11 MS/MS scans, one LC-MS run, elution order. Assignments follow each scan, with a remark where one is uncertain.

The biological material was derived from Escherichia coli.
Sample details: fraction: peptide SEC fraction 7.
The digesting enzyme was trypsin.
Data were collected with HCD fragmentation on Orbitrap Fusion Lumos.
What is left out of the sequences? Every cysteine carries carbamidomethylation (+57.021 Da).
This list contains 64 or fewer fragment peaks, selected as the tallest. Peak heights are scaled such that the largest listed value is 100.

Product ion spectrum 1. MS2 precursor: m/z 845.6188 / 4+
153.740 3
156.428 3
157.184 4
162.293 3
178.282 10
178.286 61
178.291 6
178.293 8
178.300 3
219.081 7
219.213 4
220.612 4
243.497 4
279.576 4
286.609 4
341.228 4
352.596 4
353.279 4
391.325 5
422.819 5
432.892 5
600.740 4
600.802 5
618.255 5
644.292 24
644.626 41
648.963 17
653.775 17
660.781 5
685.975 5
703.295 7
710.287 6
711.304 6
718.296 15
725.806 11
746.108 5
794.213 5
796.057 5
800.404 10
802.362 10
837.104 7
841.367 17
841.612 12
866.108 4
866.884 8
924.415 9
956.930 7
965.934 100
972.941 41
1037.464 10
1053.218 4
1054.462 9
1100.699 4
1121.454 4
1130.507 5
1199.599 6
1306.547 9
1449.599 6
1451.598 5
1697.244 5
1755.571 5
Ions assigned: 219.08 is b2, 618.26 is b10++, 648.96 is y17+++, 653.78 is b11++, 718.30 is b12++, 800.40 is y7, 802.36 is y14++, 841.37 is precursor-NH3++++, 841.61 is precursor-NH3++++ iso1, 924.42 is y16++, 972.94 is y17++, 1037.46 is y18++, 1054.46 is y27+++, 1121.45 is b9, 1199.60 is y10, 1306.55 is b11
Suggested sequence: M[Oxidation]AEENKWTDNAEPTE[Methyl]DSSDYHVTTSQHAR - outside chance; M[Oxidation]AEENKWTDNAE[Methyl]PTEDSSDYHVTTSQHAR - outside chance
Precursor neutral mass: 3378.446 Da

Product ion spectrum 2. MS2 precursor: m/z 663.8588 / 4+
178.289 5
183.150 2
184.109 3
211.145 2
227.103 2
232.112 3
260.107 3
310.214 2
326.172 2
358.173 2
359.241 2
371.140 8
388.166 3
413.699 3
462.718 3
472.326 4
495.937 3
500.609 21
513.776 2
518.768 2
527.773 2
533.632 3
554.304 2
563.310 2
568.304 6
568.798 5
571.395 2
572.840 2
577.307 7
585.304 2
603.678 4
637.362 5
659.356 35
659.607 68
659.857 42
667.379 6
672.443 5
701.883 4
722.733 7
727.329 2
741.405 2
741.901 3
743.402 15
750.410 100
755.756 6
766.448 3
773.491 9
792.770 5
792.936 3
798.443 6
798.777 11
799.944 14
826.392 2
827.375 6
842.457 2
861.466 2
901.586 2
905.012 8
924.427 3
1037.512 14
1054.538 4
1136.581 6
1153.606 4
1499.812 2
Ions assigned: none made
Suggested sequence: unassigned
Precursor neutral mass: 2651.406 Da

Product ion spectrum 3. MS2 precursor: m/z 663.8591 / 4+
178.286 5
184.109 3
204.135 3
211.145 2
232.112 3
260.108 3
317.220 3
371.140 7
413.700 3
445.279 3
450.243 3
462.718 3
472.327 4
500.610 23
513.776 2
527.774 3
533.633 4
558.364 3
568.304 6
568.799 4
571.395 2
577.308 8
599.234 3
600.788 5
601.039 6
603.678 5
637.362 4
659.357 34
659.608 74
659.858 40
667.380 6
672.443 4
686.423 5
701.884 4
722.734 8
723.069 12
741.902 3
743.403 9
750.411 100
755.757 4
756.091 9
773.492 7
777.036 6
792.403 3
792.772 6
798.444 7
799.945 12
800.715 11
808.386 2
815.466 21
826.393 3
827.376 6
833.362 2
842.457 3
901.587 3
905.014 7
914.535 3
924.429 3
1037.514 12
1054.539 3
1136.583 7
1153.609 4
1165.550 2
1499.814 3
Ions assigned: 211.15 is internal PL, 232.11 is a2, 260.11 is b2, 371.14 is b3-NH3, 413.70 is b8-H2O++, 462.72 is b9-NH3++, 472.33 is y4, 500.61 is y13+++, 527.77 is b10++, 533.63 is y14+++, 568.30 is b11-H2O++, 568.80 is b11-NH3++, 571.40 is y5, 577.31 is b11++, 599.23 is internal PEE[Methyl]ND, 603.68 is y16+++, 637.36 is y11++, 659.36 is precursor-H2O++++, 659.61 is precursor-NH3++++, 659.86 is precursor-NH3++++ iso1, 672.44 is y6, 701.88 is y12++, 722.73 is y20+++, 723.07 is y20+++ iso1, 741.90 is y13-NH3++, 750.41 is y13++, 755.76 is y21+++, 756.09 is y21+++ iso1, 773.49 is y7, 798.44 is y22+++, 799.95 is y14++, 826.39 is b8-H2O, 827.38 is b8-NH3, 901.59 is y8, 905.01 is y16++, 924.43 is b9-NH3, 1037.51 is b10-NH3, 1054.54 is b10, 1136.58 is b11-NH3, 1153.61 is b11, 1499.81 is y13
Suggested sequence: QMQVGGKDPLVPEE[Methyl]NDKTTVIALR - uncertain; QMQVGGKDPLVPEEND[Methyl]KTTVIALR - outside chance
Protein match: DNA-directed RNA polymerase subunit omega (rpoZ, P0A802) | Protein positions: 29-52 | Protein's organism: Escherichia coli | Precursor neutral mass: 2651.407 Da

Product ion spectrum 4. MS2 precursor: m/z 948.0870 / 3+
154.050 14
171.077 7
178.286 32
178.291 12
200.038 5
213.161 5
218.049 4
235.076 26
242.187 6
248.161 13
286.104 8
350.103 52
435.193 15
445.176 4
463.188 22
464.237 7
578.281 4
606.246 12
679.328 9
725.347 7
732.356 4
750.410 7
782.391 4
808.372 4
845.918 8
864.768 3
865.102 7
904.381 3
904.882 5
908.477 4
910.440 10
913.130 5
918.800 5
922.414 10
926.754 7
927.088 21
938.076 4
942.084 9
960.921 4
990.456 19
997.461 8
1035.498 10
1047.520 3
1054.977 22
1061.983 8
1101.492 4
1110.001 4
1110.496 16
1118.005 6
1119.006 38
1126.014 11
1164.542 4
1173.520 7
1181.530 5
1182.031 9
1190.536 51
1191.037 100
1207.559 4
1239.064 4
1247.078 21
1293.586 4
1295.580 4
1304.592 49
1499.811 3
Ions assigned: 171.08 is b2-CH4SO, 235.08 is b2, 248.16 is y2, 286.10 is b3-CH4SO, 350.10 is b3, 435.19 is a4, 445.18 is b4-H2O, 463.19 is b4, 464.24 is y4, 578.28 is y5, 606.25 is b5, 679.33 is y6, 725.35 is y12++, 808.37 is y7, 845.92 is y14++, 904.38 is b14++, 904.88 is b14++ iso1, 910.44 is y15++, 922.41 is y8, 926.75 is precursor-CH4SO+++, 927.09 is precursor-CH4SO+++ iso1, 942.08 is precursor-H2O+++, 960.92 is b15++, 990.46 is y16++, 1035.50 is y9, 1054.98 is y17++, 1110.00 is y18-H2O++, 1110.50 is y18-NH3++, 1119.01 is y18++, 1164.54 is y10, 1181.53 is y19-H2O++, 1182.03 is y19-NH3++, 1190.54 is y19++, 1191.04 is y19++ iso1, 1247.08 is y20++, 1293.59 is y11, 1295.58 is y21-H2O++, 1304.59 is y21++
Suggested sequence: SM[Oxidation]DLE[Methyl]QECEQLREELNETNSETK - probable
Intensity explained: 78% | Cleavages seen: 18 of 22 | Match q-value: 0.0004 | Protein match: DNA-directed RNA polymerase subunit beta' (rpoC, P0A8T8) | Protein positions: 191-213 | Protein's organism: Escherichia coli | Precursor neutral mass: 2841.239 Da | Order taken from the database: S1-M2, Q10-L11, S20-E21, T22-K23

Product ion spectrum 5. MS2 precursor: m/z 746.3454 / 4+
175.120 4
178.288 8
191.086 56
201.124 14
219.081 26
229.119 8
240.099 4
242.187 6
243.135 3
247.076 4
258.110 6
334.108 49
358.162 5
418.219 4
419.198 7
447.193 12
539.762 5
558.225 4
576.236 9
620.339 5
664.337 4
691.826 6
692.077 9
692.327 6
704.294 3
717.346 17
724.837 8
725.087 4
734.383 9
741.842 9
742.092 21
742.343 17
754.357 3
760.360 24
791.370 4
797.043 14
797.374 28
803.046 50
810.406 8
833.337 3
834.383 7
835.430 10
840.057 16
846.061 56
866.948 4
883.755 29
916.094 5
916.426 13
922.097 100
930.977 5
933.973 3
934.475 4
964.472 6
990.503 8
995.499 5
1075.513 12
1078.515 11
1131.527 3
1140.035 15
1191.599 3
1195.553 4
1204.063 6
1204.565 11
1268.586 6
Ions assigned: 175.12 is y1, 191.09 is a2, 201.12 is internal DL-CO, 219.08 is b2, 229.12 is internal DL, 240.10 is internal EQ-H2O, 243.14 is internal LE, 247.08 is internal MD, 258.11 is internal EQ, 334.11 is b3, 358.16 is internal DLE, 418.22 is y7++, 419.20 is a4, 447.19 is b4, 539.76 is y9++, 558.23 is b5-H2O, 576.24 is b5, 620.34 is y5, 691.83 is y22++++, 692.08 is y22++++ iso1, 692.33 is y22++++ iso2, 704.29 is b6, 717.35 is y17+++, 734.38 is y6, 741.84 is precursor-H2O++++, 742.09 is precursor-NH3++++, 742.34 is precursor-NH3++++ iso1, 760.36 is y18+++, 803.05 is y19+++, 810.41 is y13++, 833.34 is b7, 835.43 is y7, 846.06 is y20+++, 866.95 is y14++, 883.76 is y21+++, 922.10 is y22+++, 930.98 is y15++, 964.47 is y8, 995.50 is y16++, 1075.51 is y17++, 1078.52 is y9, 1131.53 is y18-NH3++, 1140.04 is y18++, 1191.60 is y10, 1195.55 is y19-NH3++, 1204.06 is y19++, 1204.57 is y19++ iso1, 1268.59 is y20++
Suggested sequence: SMDLEQECEQLRE[Methyl]ELNETNSETKR - outside chance; SMDLEQECEQLREE[Methyl]LNETNSETKR - outside chance; SMDLEQECEQLR[Methyl]EELNETNSETKR - outside chance
Protein match: DNA-directed RNA polymerase subunit beta' (rpoC, P0A8T8) | Protein positions: 191-214 | Protein's organism: Escherichia coli | Precursor neutral mass: 2981.352 Da

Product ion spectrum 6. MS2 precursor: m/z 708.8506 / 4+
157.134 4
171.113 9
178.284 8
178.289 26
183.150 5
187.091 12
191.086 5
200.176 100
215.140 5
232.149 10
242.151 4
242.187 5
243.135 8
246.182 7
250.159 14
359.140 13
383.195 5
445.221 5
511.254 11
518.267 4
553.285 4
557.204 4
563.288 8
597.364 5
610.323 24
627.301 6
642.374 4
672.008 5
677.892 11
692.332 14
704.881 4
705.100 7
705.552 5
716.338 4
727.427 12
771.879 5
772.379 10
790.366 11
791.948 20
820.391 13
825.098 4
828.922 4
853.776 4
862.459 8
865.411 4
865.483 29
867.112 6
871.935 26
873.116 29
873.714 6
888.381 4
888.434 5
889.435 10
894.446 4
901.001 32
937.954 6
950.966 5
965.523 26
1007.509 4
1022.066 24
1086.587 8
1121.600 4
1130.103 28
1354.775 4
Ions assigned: 171.11 is b2, 246.18 is y2, 563.29 is y5, 692.33 is y6, 771.88 is b14++, 772.38 is b14++ iso1, 820.39 is y7
Suggested sequence: AVIESENSAERDQLLENLQEGMEVK isolated at M+1 - favoured
Precursor neutral mass: 2831.373 Da (M+1 peak)

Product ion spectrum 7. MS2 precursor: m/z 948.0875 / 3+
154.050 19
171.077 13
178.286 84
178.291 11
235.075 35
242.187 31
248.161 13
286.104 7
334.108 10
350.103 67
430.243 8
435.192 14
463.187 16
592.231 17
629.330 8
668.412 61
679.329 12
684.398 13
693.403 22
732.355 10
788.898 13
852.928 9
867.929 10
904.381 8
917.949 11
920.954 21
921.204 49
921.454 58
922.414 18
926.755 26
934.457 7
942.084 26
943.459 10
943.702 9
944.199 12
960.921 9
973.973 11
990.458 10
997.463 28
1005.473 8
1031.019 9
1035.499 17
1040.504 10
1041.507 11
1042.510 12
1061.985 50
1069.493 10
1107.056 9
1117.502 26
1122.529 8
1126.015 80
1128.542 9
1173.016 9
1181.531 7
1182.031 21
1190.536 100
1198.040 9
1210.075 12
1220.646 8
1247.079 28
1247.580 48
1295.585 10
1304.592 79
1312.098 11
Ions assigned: 171.08 is b2-CH4SO, 235.08 is b2, 248.16 is y2, 286.10 is b3-CH4SO, 350.10 is b3, 435.19 is a4, 463.19 is b4, 592.23 is b5, 679.33 is y6, 732.36 is y12++, 788.90 is y13++, 852.93 is y14++, 904.38 is b14++, 922.41 is y8, 926.76 is precursor-CH4SO+++, 942.08 is precursor-H2O+++, 960.92 is b15++, 997.46 is y16++, 1035.50 is y9, 1061.99 is y17++, 1117.50 is y18-NH3++, 1126.02 is y18++, 1181.53 is y19-H2O++, 1182.03 is y19-NH3++, 1190.54 is y19++, 1247.08 is y20++, 1247.58 is y20++ iso1, 1295.59 is y21-H2O++, 1304.59 is y21++
Suggested sequence: SM[Oxidation]DLEQECEQLREE[Methyl]LNETNSETK - outside chance; SM[Oxidation]DLEQECEQLRE[Methyl]ELNETNSETK - outside chance; SM[Oxidation]DLEQECEQLR[Methyl]EELNETNSETK - outside chance
Protein match: DNA-directed RNA polymerase subunit beta' (rpoC, P0A8T8) | Protein positions: 191-213 | Protein's organism: Escherichia coli | Precursor neutral mass: 2841.241 Da

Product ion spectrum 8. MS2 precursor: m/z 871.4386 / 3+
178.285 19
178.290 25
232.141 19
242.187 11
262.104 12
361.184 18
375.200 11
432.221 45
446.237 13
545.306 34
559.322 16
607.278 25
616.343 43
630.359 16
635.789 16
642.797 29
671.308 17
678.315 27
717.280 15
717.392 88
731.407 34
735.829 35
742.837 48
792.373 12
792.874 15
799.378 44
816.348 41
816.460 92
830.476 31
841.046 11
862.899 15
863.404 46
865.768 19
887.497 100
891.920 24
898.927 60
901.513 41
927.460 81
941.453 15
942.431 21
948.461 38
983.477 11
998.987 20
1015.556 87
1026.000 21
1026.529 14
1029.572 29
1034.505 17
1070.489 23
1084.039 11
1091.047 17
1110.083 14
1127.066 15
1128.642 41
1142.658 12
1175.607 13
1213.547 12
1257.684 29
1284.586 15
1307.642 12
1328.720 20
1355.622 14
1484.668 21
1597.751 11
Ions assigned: 232.14 is y2, 361.18 is y3, 432.22 is y4, 545.31 is y5, 607.28 is b9++, 616.34 is y6, 642.80 is b10++, 671.31 is b5, 678.32 is b11++, 717.39 is y7, 742.84 is b12++, 799.38 is b6, 816.46 is y8, 863.40 is b14++, 865.77 is precursor-NH3+++, 887.50 is y9, 898.93 is b15++, 942.43 is b7, 948.46 is b16++, 998.99 is b17++, 1015.56 is y10, 1026.00 is b18-NH3++, 1026.53 is y19-H2O++, 1034.51 is b18++, 1070.49 is b8, 1091.05 is b19++, 1128.64 is y11, 1213.55 is b9, 1257.68 is y12, 1284.59 is b10, 1328.72 is y13, 1355.62 is b11, 1484.67 is b12, 1597.75 is b13
Suggested sequence: ERQEQQE[Methyl]QE[Methyl]AAELQAVTAIAEGR - favoured
Precursor neutral mass: 2611.294 Da

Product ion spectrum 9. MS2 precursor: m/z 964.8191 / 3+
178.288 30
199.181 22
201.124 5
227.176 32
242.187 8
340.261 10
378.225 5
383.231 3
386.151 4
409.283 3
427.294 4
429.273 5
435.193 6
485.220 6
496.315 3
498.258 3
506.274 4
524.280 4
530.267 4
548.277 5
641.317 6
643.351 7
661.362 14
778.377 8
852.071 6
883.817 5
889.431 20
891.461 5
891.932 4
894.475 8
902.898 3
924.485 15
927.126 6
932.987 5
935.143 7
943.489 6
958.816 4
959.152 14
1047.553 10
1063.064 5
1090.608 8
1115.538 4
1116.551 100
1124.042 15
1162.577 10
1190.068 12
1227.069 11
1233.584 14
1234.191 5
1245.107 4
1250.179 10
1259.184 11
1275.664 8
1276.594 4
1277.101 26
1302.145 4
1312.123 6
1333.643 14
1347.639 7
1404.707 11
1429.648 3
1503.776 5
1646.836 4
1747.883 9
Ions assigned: 199.18 is a2, 201.12 is internal LS, 227.18 is b2, 340.26 is b3, 386.15 is internal PGCA, 409.28 is b4-H2O, 427.29 is b4, 435.19 is internal LSSM[Oxidation], 485.22 is internal PGCAV, 496.32 is b5-H2O, 498.26 is y4, 524.28 is y9++, 641.32 is y5, 643.35 is b6-H2O, 661.36 is b6, 778.38 is y6, 889.43 is y24+++, 891.46 is y7, 927.13 is y25+++, 943.49 is precursor-CH4SO+++, 958.82 is precursor-H2O+++, 959.15 is precursor-NH3+++, 1047.55 is y9, 1116.55 is y20++, 1162.58 is y10, 1190.07 is y21++, 1233.58 is y22++, 1245.11 is y23-CH4SO++, 1275.66 is y11, 1277.10 is y23++, 1333.64 is y24++, 1404.71 is y12, 1503.78 is y13, 1646.84 is y14, 1747.88 is y15
Suggested sequence: ILLSSM[Oxidation]PGCAVTE[Methyl]VEIDGVLHE[Methyl]YSTK - probable
Intensity explained: 66% | Cleavages seen: 17 of 25 | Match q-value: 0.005 | Protein match: DNA-directed RNA polymerase subunit alpha (rpoA, P0A7Z6) | Protein positions: 46-71 | Protein's organism: Escherichia coli | Precursor neutral mass: 2891.435 Da | Order taken from the database: P7-V11, G18-V19, Y23-K26

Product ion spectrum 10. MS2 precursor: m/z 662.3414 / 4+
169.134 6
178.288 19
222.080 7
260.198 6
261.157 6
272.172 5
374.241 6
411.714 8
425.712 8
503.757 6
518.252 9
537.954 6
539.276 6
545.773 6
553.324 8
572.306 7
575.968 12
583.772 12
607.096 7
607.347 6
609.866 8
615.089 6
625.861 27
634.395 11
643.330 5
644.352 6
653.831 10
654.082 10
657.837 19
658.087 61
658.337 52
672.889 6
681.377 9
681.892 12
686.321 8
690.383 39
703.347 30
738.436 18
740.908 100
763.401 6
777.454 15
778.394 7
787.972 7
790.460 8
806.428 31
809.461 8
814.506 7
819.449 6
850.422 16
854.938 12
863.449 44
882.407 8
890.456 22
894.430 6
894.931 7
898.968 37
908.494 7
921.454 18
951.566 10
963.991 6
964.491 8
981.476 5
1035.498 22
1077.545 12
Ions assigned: 260.20 is y2, 425.71 is b7++, 518.25 is b9++, 537.95 is y14+++, 572.31 is b5, 575.97 is y15+++, 583.77 is b10++, 625.86 is y11++, 657.84 is precursor-H2O++++, 658.09 is precursor-NH3++++, 658.34 is precursor-NH3++++ iso1, 681.38 is y12-H2O++, 686.32 is b6-NH3, 690.38 is y12++, 703.35 is b6, 740.91 is y13++, 806.43 is y14++, 814.51 is y7, 850.42 is b7, 854.94 is y15-NH3++, 863.45 is y15++, 890.46 is y16-NH3++, 898.97 is y16++, 921.45 is b8, 951.57 is y8, 963.99 is y17-NH3++, 964.49 is y17-NH3++ iso1, 1035.50 is b9
Suggested sequence: SKLENMFANMTEGE[Methyl]VHEVNIVLK - probable
Intensity explained: 69% | Cleavages seen: 11 of 22 | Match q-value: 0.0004 | Protein match: Translation initiation factor IF-2 (infB, P0A706) | Protein positions: 672-694 | Protein's organism: Escherichia coli | Precursor neutral mass: 2645.336 Da | Order taken from the database: S1-N5, G13-V15, E17-V21, L22-K23

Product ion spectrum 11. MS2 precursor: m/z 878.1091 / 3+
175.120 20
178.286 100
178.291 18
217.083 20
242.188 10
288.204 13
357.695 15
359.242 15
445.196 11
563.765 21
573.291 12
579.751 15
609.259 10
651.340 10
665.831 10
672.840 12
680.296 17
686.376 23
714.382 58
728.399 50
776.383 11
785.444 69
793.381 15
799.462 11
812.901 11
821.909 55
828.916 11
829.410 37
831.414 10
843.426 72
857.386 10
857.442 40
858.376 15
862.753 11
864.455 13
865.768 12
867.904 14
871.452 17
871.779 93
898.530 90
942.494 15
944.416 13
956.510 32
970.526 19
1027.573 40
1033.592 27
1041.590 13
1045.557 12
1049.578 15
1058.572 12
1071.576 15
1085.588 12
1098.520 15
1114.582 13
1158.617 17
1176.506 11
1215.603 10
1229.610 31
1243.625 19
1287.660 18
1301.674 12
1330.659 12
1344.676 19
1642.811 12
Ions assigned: none made
Suggested sequence: not identified
Precursor neutral mass: 2631.305 Da